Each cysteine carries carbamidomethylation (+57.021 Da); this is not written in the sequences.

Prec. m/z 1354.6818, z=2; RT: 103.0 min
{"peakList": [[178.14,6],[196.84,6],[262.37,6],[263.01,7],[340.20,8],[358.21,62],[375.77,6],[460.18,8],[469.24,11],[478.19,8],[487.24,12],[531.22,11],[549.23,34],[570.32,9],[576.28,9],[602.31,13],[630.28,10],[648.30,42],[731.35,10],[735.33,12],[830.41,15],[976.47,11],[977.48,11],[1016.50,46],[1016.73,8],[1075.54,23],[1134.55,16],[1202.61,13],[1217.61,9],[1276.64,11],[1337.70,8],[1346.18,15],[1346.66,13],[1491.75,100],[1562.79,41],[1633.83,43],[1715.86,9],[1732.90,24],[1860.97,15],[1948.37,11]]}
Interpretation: DFGSAAVSLQVAAPYSKPSMTLEPNK
Est. probability: 90%
Modifications: none; Precursor mass error: -1.4 ppm; Intensity explained: 78%; Bond coverage: 12 of 25; Measured neutral mass: 2707.349 Da; Residues whose order the peaks leave open: D1-A5, P14-K17, P18-L22, P24-K26
Interpreted peaks: y3-H2O 340.20; y3 358.21; b5-H2O 460.18; y4-H2O 469.24; b5 478.19; y4 487.24; b6-H2O 531.22; b6 549.23; b7-H2O 630.28; b7 648.30; b8 735.33; b9-H2O 830.41; b10 976.47; y9 1016.50; b11 1075.54; b13 1217.61; precursor-NH3 2+ 1346.18; y13 1491.75; y14 1562.79; y15 1633.83; y16-NH3 1715.86; y16 1732.90; y17 1860.97

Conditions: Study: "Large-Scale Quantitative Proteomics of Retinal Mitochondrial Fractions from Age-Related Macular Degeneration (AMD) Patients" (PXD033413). The sample was taken from Homo sapiens. Sample details: material: retinal pigment epithelium, organelle-enriched fraction; clinical group: early AMD (Minnesota Grading System stage 2). The protease here was trypsin. Instrument of acquisition: Orbitrap Fusion Lumos.